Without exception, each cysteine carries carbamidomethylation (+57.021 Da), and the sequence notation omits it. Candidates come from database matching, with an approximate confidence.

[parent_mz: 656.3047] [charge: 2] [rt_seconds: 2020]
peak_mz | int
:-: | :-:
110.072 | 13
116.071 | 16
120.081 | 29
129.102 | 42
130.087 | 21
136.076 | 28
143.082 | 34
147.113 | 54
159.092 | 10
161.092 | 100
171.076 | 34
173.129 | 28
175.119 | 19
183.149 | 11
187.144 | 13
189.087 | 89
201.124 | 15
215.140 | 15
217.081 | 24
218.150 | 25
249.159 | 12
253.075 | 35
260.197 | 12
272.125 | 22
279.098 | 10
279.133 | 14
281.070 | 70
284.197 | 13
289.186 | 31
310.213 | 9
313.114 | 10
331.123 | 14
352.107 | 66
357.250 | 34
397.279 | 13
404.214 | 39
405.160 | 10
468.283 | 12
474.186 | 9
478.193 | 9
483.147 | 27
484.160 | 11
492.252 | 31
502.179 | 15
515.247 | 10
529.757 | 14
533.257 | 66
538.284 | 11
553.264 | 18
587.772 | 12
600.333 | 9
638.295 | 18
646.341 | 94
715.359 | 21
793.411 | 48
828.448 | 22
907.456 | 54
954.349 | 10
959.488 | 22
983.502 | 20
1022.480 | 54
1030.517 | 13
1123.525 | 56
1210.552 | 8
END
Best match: TSTDNFLEDAAK
ID confidence: 99%
Monoisotopic mass: 1310.5990 Da; Intensity explained: 59%; Bonds covered: 11 of 11; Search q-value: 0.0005; Neutral mass: 1310.595 Da; Order taken from the database: none
Matched peaks: 120.081 is imm F, 129.102 is y1-H2O, 130.087 is y1-NH3, 143.082 is int. AA, 147.113 is y1, 161.092 is a2, 171.076 is b2-H2O, 189.087 is b2, 201.124 is y2-NH3, 217.081 is int. TD, 218.150 is y2, 272.125 is b3-H2O, 289.186 is y3, 313.114 is int. TDN-H2O, 331.123 is int. TDN, 404.214 is y4, 405.160 is b4, 478.193 is int. TDNF, 502.179 is b5-NH3, 515.247 is y5-H2O, 533.257 is y5, 553.264 is y10-H2O++, 646.341 is y6, 793.411 is y7, 907.456 is y8, 1022.480 is y9, 1123.525 is y10, 1210.552 is y11

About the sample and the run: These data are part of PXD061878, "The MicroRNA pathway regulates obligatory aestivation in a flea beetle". The sample was prepared from Psylliodes chrysocephalus. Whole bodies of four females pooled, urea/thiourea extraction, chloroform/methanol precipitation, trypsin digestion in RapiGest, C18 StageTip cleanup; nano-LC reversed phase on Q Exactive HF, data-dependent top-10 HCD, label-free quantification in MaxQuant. The sample: material: whole body, adult females (pool of 4). The proteins underwent trypsin digestion. The method of fragmentation was HCD.